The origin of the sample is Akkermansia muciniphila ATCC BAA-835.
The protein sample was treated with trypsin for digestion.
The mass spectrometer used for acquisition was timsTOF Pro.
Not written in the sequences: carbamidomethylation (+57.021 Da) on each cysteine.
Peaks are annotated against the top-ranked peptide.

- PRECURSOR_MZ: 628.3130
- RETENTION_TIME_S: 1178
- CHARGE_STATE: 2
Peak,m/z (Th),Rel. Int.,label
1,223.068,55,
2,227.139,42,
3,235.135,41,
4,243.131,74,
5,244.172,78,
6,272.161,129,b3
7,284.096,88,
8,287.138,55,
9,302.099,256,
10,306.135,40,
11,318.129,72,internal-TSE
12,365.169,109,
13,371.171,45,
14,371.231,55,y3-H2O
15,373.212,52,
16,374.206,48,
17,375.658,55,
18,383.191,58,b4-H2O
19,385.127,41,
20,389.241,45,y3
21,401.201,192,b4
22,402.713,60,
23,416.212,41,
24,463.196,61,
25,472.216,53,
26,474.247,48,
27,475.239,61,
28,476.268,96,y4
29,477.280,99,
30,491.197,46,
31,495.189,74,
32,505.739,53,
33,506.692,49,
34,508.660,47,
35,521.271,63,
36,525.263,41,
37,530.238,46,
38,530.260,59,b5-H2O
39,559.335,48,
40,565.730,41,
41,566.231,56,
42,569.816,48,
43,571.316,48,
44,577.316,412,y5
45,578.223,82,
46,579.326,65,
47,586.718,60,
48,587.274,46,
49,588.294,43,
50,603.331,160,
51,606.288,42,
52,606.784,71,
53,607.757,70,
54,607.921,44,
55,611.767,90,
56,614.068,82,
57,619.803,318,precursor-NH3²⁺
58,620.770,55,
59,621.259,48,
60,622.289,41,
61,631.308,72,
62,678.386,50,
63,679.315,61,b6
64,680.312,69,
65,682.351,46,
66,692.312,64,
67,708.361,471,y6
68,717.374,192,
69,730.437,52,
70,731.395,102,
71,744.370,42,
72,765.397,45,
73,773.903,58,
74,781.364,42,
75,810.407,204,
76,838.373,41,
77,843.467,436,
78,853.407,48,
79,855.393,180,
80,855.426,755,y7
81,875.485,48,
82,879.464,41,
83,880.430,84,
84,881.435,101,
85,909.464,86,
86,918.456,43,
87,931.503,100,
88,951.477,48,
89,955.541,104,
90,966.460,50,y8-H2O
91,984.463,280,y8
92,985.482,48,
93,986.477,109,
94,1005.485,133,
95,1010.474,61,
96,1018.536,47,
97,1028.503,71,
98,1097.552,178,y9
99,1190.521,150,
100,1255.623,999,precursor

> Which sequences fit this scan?
TGIEFMTSELK (confidence 99%)